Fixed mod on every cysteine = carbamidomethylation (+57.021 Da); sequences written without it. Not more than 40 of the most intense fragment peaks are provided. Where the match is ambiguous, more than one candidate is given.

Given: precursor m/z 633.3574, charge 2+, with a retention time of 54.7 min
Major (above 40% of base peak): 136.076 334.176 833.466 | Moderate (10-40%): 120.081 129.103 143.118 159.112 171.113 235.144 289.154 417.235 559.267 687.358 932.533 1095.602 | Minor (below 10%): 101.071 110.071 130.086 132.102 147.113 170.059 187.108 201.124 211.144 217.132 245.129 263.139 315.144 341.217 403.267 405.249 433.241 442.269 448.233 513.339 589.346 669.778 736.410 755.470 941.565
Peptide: AVYVPFWQKK 99%
Modified residues: none; Calculated mass: 1264.6968 Da; Precursor error: +2.7 ppm; Share of listed intensity explained: 88%; Source protein: Transcription termination factor 1 (TTF1, Q15361); Neutral mass: 1264.700 Da; Order not fixed by the main ion series: A1-V2, Q8-K9
Assignments: imm(Q) at 101.071; imm(F) at 120.081; y1-H2O at 129.103; y1-NH3 at 130.086; imm(Y) at 136.076; a2 at 143.118; y1 at 147.113; b2 at 171.113; internal PF-CO at 217.132; internal VY-CO at 235.144; internal PF at 245.129; internal VY at 263.139; internal WQ at 315.144; b3 at 334.176; y3 at 403.267; a4 at 405.249; y6^2+ at 417.235; b4 at 433.241; internal PFWQ at 559.267; y4 at 589.346; internal PFWQK at 687.358; y5 at 736.410; y6 at 833.466; y7 at 932.533; y8 at 1095.602

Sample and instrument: Sampled organism(s): Homo sapiens. Which fragmentation method? HCD.